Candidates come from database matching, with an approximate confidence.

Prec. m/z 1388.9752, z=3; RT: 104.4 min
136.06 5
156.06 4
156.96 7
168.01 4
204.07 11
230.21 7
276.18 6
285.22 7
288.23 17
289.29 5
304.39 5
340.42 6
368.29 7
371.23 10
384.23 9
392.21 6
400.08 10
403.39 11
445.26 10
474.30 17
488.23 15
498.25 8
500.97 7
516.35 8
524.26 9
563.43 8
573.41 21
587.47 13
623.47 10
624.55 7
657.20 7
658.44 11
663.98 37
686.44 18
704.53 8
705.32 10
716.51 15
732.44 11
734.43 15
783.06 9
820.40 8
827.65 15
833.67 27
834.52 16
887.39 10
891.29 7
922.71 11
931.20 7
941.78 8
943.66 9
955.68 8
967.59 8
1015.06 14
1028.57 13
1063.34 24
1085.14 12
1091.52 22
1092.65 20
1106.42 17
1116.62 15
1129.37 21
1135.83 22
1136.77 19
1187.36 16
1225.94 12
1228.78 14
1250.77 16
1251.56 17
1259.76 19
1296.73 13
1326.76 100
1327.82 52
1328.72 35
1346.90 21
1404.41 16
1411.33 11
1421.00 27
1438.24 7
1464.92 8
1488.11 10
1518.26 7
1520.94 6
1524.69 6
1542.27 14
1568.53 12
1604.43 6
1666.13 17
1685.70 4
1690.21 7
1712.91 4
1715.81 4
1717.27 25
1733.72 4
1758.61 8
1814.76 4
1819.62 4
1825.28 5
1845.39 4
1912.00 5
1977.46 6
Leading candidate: AATSGQAFPQC(+57.02)VFDHWEMM(+15.99)SSDPLEPGTQASVLVADIR
Reliability: toss-up
Could also be: AATSGQAFPQC(+57.02)VFDHWEM(+15.99)MSSDPLEPGTQASVLVADIR [toss-up]
The peaks do not settle the modification site.
Protein match: Elongation factor 2 (LOS1, Q9ASR1)
Position in protein: 787-824
Labelled peaks (top candidate): y2 at 288.23; y3 at 403.39; y4 at 474.30; y5 at 573.41; y6 at 686.44; y9 at 943.66; y13 at 1326.76; y13²⁺ at 663.98; y16²⁺ at 833.67; y32²⁺ at 1825.28; b6 at 516.35; b8 at 734.43; b22²⁺ at 1250.77; b6-H2O at 498.25; b25-H2O²⁺ at 1411.33; b27-H2O²⁺ at 1488.11; a6 at 488.23; a11 at 1091.52; b19²⁺ or y29-H2O³⁺ at 1106.42; y13 isotope at 1327.82

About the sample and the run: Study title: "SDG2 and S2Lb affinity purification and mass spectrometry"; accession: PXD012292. The sample comes from Arabidopsis thaliana. The sample: material: seedlings; time: 10 days old. Proteins were proteolysed with trypsin. MS/MS acquired on Orbitrap Fusion. MS2 resolution: low (0.5 m/z tolerance).